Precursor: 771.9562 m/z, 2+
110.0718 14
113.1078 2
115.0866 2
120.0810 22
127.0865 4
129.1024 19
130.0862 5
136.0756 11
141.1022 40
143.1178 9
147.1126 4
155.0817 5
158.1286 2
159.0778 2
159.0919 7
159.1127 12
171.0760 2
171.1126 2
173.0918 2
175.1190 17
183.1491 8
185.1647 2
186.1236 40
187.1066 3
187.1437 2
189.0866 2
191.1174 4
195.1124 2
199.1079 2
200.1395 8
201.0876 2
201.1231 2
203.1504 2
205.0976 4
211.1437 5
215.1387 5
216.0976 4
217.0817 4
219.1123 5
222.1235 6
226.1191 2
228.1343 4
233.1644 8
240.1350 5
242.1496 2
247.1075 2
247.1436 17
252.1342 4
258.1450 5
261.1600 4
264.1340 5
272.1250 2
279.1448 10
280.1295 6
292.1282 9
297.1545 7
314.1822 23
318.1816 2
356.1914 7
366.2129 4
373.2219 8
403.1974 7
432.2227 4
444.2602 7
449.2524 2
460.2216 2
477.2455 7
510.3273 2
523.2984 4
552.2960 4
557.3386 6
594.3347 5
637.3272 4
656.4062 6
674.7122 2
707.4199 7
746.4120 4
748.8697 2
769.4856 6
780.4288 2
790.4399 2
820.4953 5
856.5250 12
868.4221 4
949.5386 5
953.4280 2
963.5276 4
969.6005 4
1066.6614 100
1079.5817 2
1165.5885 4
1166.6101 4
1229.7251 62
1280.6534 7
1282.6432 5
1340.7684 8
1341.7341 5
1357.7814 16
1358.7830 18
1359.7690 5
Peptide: [Carbamidomethyl]-KQYPISLVLAPTR, about even; K[Carbamidomethyl]QYPISLVLAPTR, about even
Precursor neutral mass: 1541.898 Da
Annotation (first sequence): 1066.6614: y10; 1229.7251: y11; 186.1236: b1; 314.1822: b2; 1358.7830: y12+i; 175.1190: y1; 1357.7814: y12; 856.5250: y8; 136.0756: immonium Y; 292.1282: int. QY; 373.2219: y3; 1340.7684: y12-17; 183.1491: int. PI-28; 477.2455: b3; 356.1914: y3-17; 297.1545: b2-17; 444.2602: y4; 769.4856: y7; 656.4062: y6; 557.3386: y5; 211.1437: int. PI; 264.1340: int. QY-28; 969.6005: y9; 460.2216: b3-17; 171.1126: int. PT-28; 201.1231: int. IS; 158.1286: a1; 449.2524: a3; 510.3273: int. PISLV; 199.1079: int. PT

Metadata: Origin (species): Homo sapiens. Experimental condition: strain: HEK293T; material: cells; treatment: paclitaxel (mitotic arrest); time: mitosis; medium: DMEM with 10% fetal bovine serum; extract: anti-FLAG immunoprecipitation, in-gel digest. Protease for the digest: trypsin. The peptide ions were fragmented by HCD; the mass spectrometer was Q Exactive HF.